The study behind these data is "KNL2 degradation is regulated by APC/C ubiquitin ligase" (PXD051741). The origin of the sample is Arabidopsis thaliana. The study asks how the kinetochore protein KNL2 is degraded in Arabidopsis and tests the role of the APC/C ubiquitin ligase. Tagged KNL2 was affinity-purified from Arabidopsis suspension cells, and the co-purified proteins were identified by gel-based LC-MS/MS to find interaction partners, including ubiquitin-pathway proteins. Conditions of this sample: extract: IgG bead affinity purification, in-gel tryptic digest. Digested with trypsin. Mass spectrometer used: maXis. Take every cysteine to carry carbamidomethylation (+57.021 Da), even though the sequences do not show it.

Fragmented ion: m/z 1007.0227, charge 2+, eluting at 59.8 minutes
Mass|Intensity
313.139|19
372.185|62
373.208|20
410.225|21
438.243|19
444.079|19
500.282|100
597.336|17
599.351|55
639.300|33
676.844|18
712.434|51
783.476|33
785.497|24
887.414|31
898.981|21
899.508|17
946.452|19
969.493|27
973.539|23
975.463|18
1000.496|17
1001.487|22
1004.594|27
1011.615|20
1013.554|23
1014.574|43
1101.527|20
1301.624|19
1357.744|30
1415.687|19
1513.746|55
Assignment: DTPLTEETITEAIVKPAAN
Estimated confidence: 99%
Could also be: none
Mods: none
Molecular formula: C87H145N21O33
Precursor mass error: -0.3 ppm
Matched intensity: 55%
Bond coverage: 9 of 18
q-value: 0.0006
Precursor neutral mass: 2012.031 Da
Order not shown by the fragments: D1-T2, P3-T8, P16-N19
Marked peaks:
372.185,y4+
500.282,y5+
599.351,y6+
639.300,b6-H2O+
712.434,y7+
783.476,y8+
887.414,b8+
898.981,y17++
1000.496,b9+
1013.554,y10+
1101.527,b10+
1301.624,b12+
1513.746,b14+